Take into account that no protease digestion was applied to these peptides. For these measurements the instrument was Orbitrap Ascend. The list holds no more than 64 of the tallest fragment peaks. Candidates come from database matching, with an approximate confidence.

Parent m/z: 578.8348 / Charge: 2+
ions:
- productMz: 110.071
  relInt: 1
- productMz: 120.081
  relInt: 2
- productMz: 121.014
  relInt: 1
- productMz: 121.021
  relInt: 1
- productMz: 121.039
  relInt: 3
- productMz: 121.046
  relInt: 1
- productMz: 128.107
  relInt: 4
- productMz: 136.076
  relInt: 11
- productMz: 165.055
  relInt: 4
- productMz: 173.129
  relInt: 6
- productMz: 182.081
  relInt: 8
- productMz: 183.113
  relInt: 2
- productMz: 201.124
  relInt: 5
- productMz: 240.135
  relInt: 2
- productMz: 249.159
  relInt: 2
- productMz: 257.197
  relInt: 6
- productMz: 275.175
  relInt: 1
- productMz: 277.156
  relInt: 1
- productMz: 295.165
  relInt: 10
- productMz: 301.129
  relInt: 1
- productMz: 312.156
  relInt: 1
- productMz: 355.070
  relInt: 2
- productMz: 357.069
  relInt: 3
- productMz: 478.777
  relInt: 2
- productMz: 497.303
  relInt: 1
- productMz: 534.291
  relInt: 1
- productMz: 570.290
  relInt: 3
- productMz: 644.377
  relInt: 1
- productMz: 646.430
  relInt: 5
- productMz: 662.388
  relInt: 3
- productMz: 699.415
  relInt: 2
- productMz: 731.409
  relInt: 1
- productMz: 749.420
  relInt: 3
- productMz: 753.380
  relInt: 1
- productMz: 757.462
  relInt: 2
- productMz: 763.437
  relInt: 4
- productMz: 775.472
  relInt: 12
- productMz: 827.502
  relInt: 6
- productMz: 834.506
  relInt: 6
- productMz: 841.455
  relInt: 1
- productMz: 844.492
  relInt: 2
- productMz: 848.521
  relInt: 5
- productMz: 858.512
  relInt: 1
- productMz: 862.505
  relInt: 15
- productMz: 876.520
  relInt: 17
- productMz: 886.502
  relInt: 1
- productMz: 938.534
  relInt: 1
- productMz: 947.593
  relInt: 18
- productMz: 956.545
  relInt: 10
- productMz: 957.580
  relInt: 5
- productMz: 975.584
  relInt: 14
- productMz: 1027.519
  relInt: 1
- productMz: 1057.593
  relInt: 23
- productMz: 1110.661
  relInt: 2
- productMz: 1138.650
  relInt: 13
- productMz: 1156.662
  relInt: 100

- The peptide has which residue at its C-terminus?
  Y, tyrosine.

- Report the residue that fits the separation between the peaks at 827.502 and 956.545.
  A gap of 129.043 fits glutamate (E), residue mass 129.043.

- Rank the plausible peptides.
  1. VTEKKYILY (very high, 99%)

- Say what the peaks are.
  182.081 → y1
295.165 → y2
827.502 → y6
956.545 → y7
478.777 → y7^2+
1057.593 → y8
201.124 → b2
749.420 → b6
862.505 → b7
975.584 → b8
277.156 → y2-H2O
938.534 → y7-H2O
183.113 → b2-H2O
312.156 → b3-H2O
731.409 → b6-H2O
844.492 → b7-H2O
957.580 → b8-H2O
173.129 → a2
834.506 → a7
947.593 → a8
1156.662 → precursor
136.076 → imm Y

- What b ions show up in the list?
  b2, b6, b7 and b8.

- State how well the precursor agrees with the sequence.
  With a calculated m/z of 578.8343, the error comes to +0.9 ppm.